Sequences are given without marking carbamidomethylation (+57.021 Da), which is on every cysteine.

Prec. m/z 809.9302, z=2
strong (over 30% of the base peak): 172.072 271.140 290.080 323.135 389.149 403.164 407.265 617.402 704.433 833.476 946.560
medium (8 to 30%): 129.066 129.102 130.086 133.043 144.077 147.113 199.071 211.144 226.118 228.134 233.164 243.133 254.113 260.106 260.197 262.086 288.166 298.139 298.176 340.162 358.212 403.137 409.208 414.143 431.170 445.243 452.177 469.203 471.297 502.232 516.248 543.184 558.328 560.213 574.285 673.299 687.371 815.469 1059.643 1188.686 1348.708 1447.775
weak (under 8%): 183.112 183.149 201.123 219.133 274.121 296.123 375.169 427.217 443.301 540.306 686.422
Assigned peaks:
m/z 147.11: y1
m/z 260.20: y2
m/z 407.27: y3
m/z 617.40: y5
m/z 704.43: y6
m/z 833.48: y7
m/z 946.56: y8
m/z 1059.64: y9
m/z 1188.69: y10
m/z 1348.71: y11
m/z 1447.78: y12
m/z 172.07: b1
m/z 271.14: b2
m/z 431.17: b3
m/z 560.21: b4
m/z 673.30: b5
m/z 129.10: y1-18
m/z 130.09: y1-17
m/z 686.42: y6-18
m/z 815.47: y7-18
m/z 254.11: b2-17
m/z 414.14: b3-17
m/z 543.18: b4-17
m/z 144.08: a1
m/z 183.15: int(PL-28)
m/z 211.14: int(PL)
m/z 243.13: int(EI)
m/z 260.11: int(VC)
m/z 262.09: int(CE-28)
m/z 290.08: int(CE)
m/z 298.18: int(SPL)
m/z 358.21: int(PLF)
m/z 389.15: int(VCE)
m/z 403.16: int(CEI)
m/z 427.22: int(IESP)
m/z 445.24: int(SPLF)
m/z 471.30: int(PLFL)
m/z 502.23: int(VCEI)
m/z 516.25: int(CEII)
m/z 133.04: imm. C(cam)
Sequence: [+43.0058]-QVCEIIESPLFLK - 99%
Elemental formula: C73H119N17O22S
Theoretical neutral mass: 1617.8436 Da
Matched intensity: 78%
Cleavages seen: 11 of 12
Protein: COP9 signalosome complex subunit 6 (COPS6, Q7L5N1)
Location: 141-153

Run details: The specimen is from Homo sapiens. Sample details: clinical group: histologically normal; time: adult; material: CD4+ T cells; extract: basic reversed-phase peptide fractionation; method: basic reversed-phase fractionation, LTQ Orbitrap Elite; fraction: 17. The protein sample was treated with trypsin for digestion. Fragmented by HCD.